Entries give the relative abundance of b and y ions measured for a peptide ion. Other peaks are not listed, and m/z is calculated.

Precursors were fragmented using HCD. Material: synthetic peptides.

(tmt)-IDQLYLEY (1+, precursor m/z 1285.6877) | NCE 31
343.2543(17) <b1>
458.2812(70) <b2>
586.3398(77) <b3>
699.4238(88) <b4>
862.4872(100) <b5>
975.5712(54) <b6>
1104.6139(46) <b7>

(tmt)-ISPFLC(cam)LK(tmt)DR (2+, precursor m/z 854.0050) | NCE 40
175.1190(72) <y1>
290.1459(7) <y2>
343.2543(100) <b1>
430.2863(56) <b2>
639.3655(10) <y8^2>
647.4038(7) <y3>
674.4075(16) <b4>
682.8815(8) <y9^2>
760.4879(10) <y4>
766.9492(15) <b9^2>
787.4915(13) <b5>
920.5185(9) <y5>
947.5222(16) <b6>
1033.6025(12) <y6>
1060.6062(6) <b7>
1277.7238(53) <y8>
1364.7557(57) <y9>

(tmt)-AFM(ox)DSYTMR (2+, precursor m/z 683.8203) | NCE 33
175.1190(60) <y1>
301.2073(36) <b1>
306.1594(9) <y2>
407.2071(3) <y3>
448.2757(14) <b2>
570.2704(3) <y4>
595.3112(4) <b3>
657.3025(100) <y5>
710.3381(18) <b4>
772.3294(8) <y6>
797.3701(8) <b5>
960.4334(7) <b6>
1061.4811(4) <b7>
1192.5216(3) <b8>

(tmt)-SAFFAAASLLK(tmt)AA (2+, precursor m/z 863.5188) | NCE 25
317.2022(9) <b1>
388.2393(16) <b2>
518.3500(16) <y3>
535.3077(20) <b3>
631.4340(12) <y4>
682.3762(18) <b4>
744.5181(6) <y5>
753.4133(18) <b5>
783.4764(100) <b11^2>
818.9950(83) <b12^2>
824.4504(17) <b6>
831.5501(17) <y6>
895.4875(17) <b7>
902.5872(18) <y7>
973.6243(13) <y8>
982.5195(7) <b8>
1044.6615(15) <y9>
1095.6036(3) <b9>
1191.7299(13) <y10>
1208.6876(8) <b10>
1338.7983(6) <y11>
1409.8354(5) <y12>

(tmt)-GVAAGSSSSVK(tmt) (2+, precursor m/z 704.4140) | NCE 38
287.1917(51) <b1>
376.2757(100) <y1>
386.2601(66) <b2>
457.2972(57) <b3>
475.3441(21) <y2>
528.3343(32) <b4>
562.3762(17) <y3>
585.3558(23) <b5>
823.4723(21) <y6>
880.4937(56) <y7>
933.4839(23) <b9>
951.5308(38) <y8>
1022.5679(49) <y9>
1032.5522(25) <b10>

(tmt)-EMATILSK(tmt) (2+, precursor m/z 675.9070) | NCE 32
359.2128(100) <b1>
376.2757(64) <y1>
463.3078(98) <y2>
490.2533(67) <b2>
561.2904(68) <b3>
576.3918(95) <y3>
662.3381(88) <b4>
689.4759(46) <y4>
775.4221(86) <b5>
790.5236(58) <y5>
861.5607(66) <y6>
888.5062(74) <b6>
975.5382(31) <b7>
992.6012(74) <y7>

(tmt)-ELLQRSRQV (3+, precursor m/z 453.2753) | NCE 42
246.1448(2) <y2>
359.2128(100) <b1>
402.2459(4) <y3>
435.2740(8) <b5^2>
443.7645(2) <y7^2>
472.2969(96) <b2>
478.7899(7) <b6^2>
489.2780(16) <y4>
500.3065(7) <y8^2>
556.8405(8) <b7^2>
585.3809(23) <b3>
713.4395(4) <b4>
956.5726(2) <b6>

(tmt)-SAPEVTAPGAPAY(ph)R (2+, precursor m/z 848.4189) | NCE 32
175.1190(21) <y1>
317.2022(41) <b1>
388.2393(100) <b2>
418.1486(3) <y2>
586.2385(36) <y4>
614.3347(31) <b4>
654.8029(3) <y12^2>
657.2756(8) <y5>
713.4031(27) <b5>
714.2971(10) <y6>
811.3499(87) <y7>
814.4508(28) <b6>
882.3870(17) <y8>
885.4879(58) <b7>
983.4346(25) <y9>
1039.5621(7) <b9>
1082.5031(14) <y10>
1110.5992(25) <b10>
1211.5457(4) <y11>
1308.5984(59) <y12>
1379.6355(10) <y13>
1521.7188(4) <b13>

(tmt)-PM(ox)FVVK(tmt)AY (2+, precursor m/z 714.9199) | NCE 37
182.0812(5) <y1>
474.2584(19) <b2>
588.8644(19) <b6^2>
610.3762(100) <y3>
621.3268(20) <b3>
624.3829(12) <b7^2>
709.4446(91) <y4>
720.3952(29) <b4>
808.5130(50) <y5>
819.4636(20) <b5>
955.5814(94) <y6>

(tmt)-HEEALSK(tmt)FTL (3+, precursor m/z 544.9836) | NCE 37
132.1019(8) <y1>
184.1182(3) <b1^2>
233.1496(16) <y2>
248.6395(17) <b2^2>
313.1608(87) <b3^2>
348.6794(100) <b4^2>
367.2291(36) <b1>
405.2214(8) <b5^2>
448.7374(8) <b6^2>
496.2717(23) <b2>
625.3143(40) <b3>
627.3663(58) <b7^2>
696.3514(70) <b4>
700.9006(11) <b8^2>
737.4759(13) <y4>
751.4244(2) <b9^2>
809.4355(7) <b5>
824.5079(32) <y5>
896.4675(2) <b6>
937.5920(6) <y6>
1008.6291(2) <y7>

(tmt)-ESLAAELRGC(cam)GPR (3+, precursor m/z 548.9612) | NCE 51
175.1190(41) <y1>
272.1717(15) <y2>
329.1932(15) <y3>
351.6768(2) <y6^2>
359.2128(52) <b1>
408.2189(13) <y7^2>
446.2448(100) <b2>
489.2238(7) <y4>
508.2587(1) <y9^2>
546.2453(45) <y5>
550.3191(3) <b8^2>
559.3289(77) <b3>
630.3660(73) <b4>
643.8353(2) <y12^2>
658.8452(2) <b10^2>
701.4031(24) <b5>
830.4457(15) <b6>
943.5298(2) <b7>

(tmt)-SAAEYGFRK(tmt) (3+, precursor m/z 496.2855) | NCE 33
317.2022(4) <b1>
340.2263(2) <y3^2>
368.7370(2) <y4^2>
376.2757(20) <y1>
388.2393(5) <b2>
450.2687(100) <y5^2>
459.2765(16) <b3>
550.3085(3) <y7^2>
556.2903(5) <b8^2>
585.8271(7) <y8^2>
588.3190(68) <b4>
751.3824(5) <b5>
808.4039(9) <b6>

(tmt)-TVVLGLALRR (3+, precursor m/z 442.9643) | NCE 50
175.1190(68) <y1>
331.2179(100) <b1>
399.7690(1) <y7^2>
430.2863(86) <b2>
444.3041(1) <y3>
515.3412(2) <y4>
529.3547(46) <b3>
642.4388(12) <b4>
685.4468(2) <y6>
699.4603(6) <b5>
798.5308(1) <y7>